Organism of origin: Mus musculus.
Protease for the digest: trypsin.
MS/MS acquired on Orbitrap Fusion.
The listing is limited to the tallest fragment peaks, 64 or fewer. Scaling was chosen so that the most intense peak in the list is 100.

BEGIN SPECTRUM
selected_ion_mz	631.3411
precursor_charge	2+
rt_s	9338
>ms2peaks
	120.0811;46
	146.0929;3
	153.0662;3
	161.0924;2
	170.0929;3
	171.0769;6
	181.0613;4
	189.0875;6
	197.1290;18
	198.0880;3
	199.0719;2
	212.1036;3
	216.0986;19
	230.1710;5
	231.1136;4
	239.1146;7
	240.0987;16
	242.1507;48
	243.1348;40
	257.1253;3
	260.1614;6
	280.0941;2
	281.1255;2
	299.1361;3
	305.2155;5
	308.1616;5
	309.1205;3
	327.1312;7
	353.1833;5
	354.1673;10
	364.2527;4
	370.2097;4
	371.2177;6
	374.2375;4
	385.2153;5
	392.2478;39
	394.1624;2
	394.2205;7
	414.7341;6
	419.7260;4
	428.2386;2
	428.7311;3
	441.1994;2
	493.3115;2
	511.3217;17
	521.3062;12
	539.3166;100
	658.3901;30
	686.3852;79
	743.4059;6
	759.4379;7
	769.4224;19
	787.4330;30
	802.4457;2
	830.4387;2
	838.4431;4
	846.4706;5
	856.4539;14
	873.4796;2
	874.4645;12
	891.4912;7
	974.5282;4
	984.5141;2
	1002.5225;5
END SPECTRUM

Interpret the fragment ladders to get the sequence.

Neutral precursor mass: 1260.668 Da, from m/z 631.3411 at charge 2+.

b ladder, read from the N-terminal end, beginning with a proton (1.007):
b1 392.2478: +391.2405 = S with the terminal +304.21
b2 539.3166: +147.0688 = F
b3 686.3852: +147.0686 = F
b4 787.4330: +101.0478 = T
b5 874.4645: +87.0315 = S
b6 1002.5225: +128.0580 = Q
End of the b ladder to MH+ - H2O: 241.14 = a gap that could be L/I + Q

From these steps alone: (tmtpro)-SFFTSQ<gap 241.14>.

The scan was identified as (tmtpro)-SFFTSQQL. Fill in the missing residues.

241.14: QL, 241.143 by calculation
Whole peptide: calculated 1260.667 Da, measured 1260.668.

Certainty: confident
Fragment annotation: F immonium (120.0811); internal-TS-CO (161.0924); internal-TS-H2O (171.0769); internal-TS (189.0875); internal-SQ-H2O (198.0880); internal-SQ (216.0986); y2-H2O (242.1507); y2-NH3 (243.1348); internal-QQ (257.1253); y2 (260.1614); whole tag (305.2155); a1 (364.2527); y3-H2O (370.2097); b1 (392.2478); a2 (511.3217); b2-H2O (521.3062); b2 (539.3166); a3 (658.3901); b3 (686.3852); a4 (759.4379); b4-H2O (769.4224); b4 (787.4330); a5 (846.4706); b5-H2O (856.4539); b5 (874.4645); a6 (974.5282); b6-H2O (984.5141); b6 (1002.5225)